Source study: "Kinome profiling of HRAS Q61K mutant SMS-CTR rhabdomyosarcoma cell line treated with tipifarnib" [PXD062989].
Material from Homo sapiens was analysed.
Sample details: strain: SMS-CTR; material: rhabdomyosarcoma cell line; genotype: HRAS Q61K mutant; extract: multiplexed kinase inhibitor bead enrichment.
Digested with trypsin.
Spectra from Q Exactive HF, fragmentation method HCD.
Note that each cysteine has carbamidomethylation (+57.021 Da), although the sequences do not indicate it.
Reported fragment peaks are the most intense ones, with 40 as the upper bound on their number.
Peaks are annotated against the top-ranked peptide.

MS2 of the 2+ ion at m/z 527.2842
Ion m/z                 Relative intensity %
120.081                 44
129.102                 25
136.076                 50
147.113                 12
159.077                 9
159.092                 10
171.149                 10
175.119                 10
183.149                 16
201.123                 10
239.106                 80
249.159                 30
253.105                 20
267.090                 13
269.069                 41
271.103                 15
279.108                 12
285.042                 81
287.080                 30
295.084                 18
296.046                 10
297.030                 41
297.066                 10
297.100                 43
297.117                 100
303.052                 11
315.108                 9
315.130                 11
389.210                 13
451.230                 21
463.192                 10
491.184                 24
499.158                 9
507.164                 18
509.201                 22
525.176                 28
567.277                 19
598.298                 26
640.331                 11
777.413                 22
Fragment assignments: 147.113 -> y_1, 567.277 -> y_5, 777.413 -> y_7, 389.210 -> y_7++, 129.102 -> y_1-H2O, 249.159 -> a_2, 120.081 -> imm(F), 136.076 -> imm(Y)
Best candidate: YLPITFGDK
Estimated probability: 0.55